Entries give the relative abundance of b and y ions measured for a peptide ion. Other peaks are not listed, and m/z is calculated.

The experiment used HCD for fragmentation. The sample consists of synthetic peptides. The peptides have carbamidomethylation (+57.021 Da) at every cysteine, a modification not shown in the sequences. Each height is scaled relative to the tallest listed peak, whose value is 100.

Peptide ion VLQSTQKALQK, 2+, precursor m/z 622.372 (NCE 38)
147.11	38	y1
213.16	50	b2
275.17	21	y2
341.22	17	b3
388.26	24	y3
408.75	2	y7++
428.25	4	b4
452.27	7	y8++
459.29	59	y4
572.84	12	y10++
587.39	41	y5
657.36	4	b6
715.45	18	y6
785.45	2	b7
816.49	33	y7
856.49	19	b8
903.53	100	y8
969.57	8	b9
1031.58	32	y9
1144.67	7	y10

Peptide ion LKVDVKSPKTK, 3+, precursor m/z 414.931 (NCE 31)
147.11	100	y1
237.16	11	y4++
242.19	24	b2
248.16	24	y2
280.67	10	y5++
341.25	8	b3
344.72	15	y6++
376.26	12	y3
394.26	54	y7++
451.77	19	y8++
456.28	34	b4
473.31	35	y4
501.30	71	y9++
548.84	4	b10++
555.35	5	b5
560.34	75	y5
565.35	62	y10++
688.44	22	y6
787.50	8	y7
1001.60	6	y9

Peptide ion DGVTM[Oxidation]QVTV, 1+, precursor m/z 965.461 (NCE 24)
373.17	1	b4
446.26	7	y4
520.21	9	b5
593.30	9	y5
648.27	33	b6
694.34	10	y6
747.33	100	b7
848.38	29	b8

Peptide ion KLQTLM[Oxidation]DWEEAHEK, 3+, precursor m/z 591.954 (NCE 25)
147.11	7	y1
242.19	7	b2
276.16	14	y2
366.21	14	b6++
370.24	21	b3
413.21	14	y3
464.71	36	y7++
471.29	14	b4
484.25	29	y4
516.76	14	b8++
522.23	14	y8++
581.28	7	b9++
584.38	43	b5
595.74	29	y9++
613.29	71	y5
652.28	7	y10++
702.81	21	y11++
731.41	14	b6
742.34	100	y6
749.85	7	b12++
766.84	21	y12++
814.37	14	b13++
823.38	36	y13++
846.44	64	b7
928.42	21	y7
1032.52	14	b8
1043.44	29	y8

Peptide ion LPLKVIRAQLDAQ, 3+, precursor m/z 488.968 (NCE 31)
147.08	44	y1
211.14	30	b2
218.11	10	y2
324.23	7	b3
452.32	7	b4
510.34	31	b9++
551.39	6	b5
566.88	13	b10++
624.40	100	b11++
659.91	38	b12++
664.48	2	b6
1019.67	2	b9
1247.78	1	b11

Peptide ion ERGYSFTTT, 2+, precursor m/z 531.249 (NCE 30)
120.07	67	y1
221.11	85	y2
297.14	2	b5++
322.16	6	y3
370.67	2	b6++
421.20	9	b7++
471.72	5	b8++
506.24	10	b4
593.27	28	b5
740.34	86	b6
841.38	100	b7
942.43	36	b8

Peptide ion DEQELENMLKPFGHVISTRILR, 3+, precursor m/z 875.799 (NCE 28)
175.12	24	y1
245.08	16	b2
373.14	16	b3
502.18	40	b4
576.35	4	y10++
615.26	12	b5
698.41	100	y12++
762.46	44	y13++
819.00	44	y14++
884.52	32	y15++
941.55	72	y16++
989.39	8	b8
1006.07	72	y17++
1062.61	44	y18++
1127.13	28	y19++
1191.16	8	y20++